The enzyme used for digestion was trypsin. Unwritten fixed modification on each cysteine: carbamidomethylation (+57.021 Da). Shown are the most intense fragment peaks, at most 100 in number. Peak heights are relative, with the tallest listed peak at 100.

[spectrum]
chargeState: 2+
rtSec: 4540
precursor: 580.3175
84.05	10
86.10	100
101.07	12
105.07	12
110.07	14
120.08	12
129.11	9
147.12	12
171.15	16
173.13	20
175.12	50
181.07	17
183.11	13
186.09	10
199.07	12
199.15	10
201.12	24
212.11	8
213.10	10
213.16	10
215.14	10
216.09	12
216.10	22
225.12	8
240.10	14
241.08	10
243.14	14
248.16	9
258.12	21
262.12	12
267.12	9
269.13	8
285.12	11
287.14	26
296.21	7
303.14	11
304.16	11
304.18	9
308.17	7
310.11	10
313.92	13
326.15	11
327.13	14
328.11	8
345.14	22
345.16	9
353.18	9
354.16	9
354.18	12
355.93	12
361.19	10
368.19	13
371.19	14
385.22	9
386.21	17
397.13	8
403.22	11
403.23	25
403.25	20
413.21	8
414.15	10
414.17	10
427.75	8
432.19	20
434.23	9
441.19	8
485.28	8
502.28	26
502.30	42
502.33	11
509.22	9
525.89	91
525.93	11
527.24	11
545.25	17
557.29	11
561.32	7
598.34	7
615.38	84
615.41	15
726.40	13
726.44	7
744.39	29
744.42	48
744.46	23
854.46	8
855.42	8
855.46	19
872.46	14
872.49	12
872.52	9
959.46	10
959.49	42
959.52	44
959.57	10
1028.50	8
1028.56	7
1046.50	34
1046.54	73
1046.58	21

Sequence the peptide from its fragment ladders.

The precursor appears at m/z 580.3175 with charge 2+; its neutral mass is 1158.620 Da.

From a start of water plus a proton (19.018), the y ions read from the C-terminal end:
y2 304.16: +285.14 = perhaps E + R, or V + W (order unknown)
y3 403.23: +99.07 = V
y4 502.30: +99.07 = V
y5 615.38: +113.08 = L/I
y6 744.42: +129.04 = E
y7 872.49: +128.07 = Q
y8 959.52: +87.03 = S
y9 1046.54: +87.02 = S
From the end of the y ladder to the whole peptide (MH+): 113.09 = L/I

b series read N-terminus first; origin at a proton (1.007):
b2 201.12: +200.11 = perhaps L/I + S, or T + V (order unknown)
b 545.25: +344.13 = residues left unassigned

Putting the steps together: LSSQELVV[gap 285.14]. This is not a full sequence. L = Leu or Ile.

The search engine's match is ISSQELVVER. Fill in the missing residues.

Gap 285.14 -> ER (285.144)
Calculated mass 1158.624 Da; observed 1158.620 Da.

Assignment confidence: confident
Ion assignments: b2-H2O (183.11), b2 (201.12), y2 (304.16), int(SQE-H2O) (327.13), int(SQE) (345.14), y3-H2O (385.22), y3-NH3 (386.21), y3 (403.23), y7-H2O^2 (427.75), y4-NH3 (485.28), y4 (502.30), b5-H2O (527.24), b5 (545.25), y5 (615.38), y6 (744.42), y7-H2O (854.46), y7-NH3 (855.46), y7 (872.49), y8 (959.52), y9-H2O (1028.56), y9 (1046.54)